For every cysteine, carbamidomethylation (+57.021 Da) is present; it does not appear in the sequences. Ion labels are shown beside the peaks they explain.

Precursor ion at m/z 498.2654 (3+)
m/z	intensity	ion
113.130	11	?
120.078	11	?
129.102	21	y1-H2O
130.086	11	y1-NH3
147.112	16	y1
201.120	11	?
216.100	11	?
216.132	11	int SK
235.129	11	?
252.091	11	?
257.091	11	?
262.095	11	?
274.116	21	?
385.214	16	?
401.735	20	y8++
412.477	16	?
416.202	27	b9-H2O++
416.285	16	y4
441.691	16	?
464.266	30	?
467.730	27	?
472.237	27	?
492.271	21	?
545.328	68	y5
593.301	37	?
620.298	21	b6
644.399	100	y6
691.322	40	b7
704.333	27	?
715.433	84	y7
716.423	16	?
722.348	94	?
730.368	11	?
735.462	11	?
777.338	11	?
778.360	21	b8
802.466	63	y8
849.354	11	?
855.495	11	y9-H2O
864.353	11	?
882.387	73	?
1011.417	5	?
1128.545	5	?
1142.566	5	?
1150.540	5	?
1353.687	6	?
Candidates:
  TSKDSTASAVEVGLK: 0.99
Modified residues: none | Chemical formula: C62H109N17O25 | Calculated mass: 1491.7781 Da | Matched intensity: 48% | Backbone bonds with an ion: 7 of 14 | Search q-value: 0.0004 | Neutral mass: 1491.774 Da

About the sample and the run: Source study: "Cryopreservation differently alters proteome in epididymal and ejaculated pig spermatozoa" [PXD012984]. Source organism: Sus scrofa domesticus. Experimental condition: material: spermatozoa. The peptides come from proteins digested with trypsin. Measurements were performed with TripleTOF 5600 as the instrument.